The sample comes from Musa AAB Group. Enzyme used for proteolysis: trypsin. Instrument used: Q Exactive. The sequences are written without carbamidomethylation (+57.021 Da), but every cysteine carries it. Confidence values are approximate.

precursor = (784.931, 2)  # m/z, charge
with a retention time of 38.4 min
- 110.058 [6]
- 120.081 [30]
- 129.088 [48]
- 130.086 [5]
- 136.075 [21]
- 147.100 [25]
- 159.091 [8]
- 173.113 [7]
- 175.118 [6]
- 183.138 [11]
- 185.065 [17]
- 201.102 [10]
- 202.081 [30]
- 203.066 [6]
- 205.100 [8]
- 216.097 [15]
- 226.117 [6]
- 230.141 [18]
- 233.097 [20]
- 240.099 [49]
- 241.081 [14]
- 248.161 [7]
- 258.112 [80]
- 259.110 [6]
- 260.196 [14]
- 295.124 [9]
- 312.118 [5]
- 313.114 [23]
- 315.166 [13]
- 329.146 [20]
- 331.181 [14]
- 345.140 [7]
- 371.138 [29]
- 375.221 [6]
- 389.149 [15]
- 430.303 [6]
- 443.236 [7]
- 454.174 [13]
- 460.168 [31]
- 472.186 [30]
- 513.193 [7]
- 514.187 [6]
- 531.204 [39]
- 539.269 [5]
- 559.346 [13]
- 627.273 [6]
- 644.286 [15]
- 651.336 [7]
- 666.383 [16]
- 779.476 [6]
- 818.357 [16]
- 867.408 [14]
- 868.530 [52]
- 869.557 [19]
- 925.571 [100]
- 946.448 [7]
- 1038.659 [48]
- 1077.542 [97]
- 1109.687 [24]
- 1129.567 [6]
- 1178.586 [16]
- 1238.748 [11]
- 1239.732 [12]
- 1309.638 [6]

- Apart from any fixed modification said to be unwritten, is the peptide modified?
  No modifications to list.

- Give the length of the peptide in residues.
  15 residues.

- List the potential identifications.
  * DSQEALGPLVEVAIK (98%)

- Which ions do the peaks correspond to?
  130.086 y1-NH3
203.066 b2
260.196 y2
313.114 b3-H2O
329.146 int. QEA
345.140 int. SQE
430.303 y4
460.168 b4
513.193 b5-H2O
514.187 b5-NH3
531.204 b5
559.346 y5
627.273 b6-NH3
644.286 b6
925.571 y9
1038.659 y10
1109.687 y11
1238.748 y12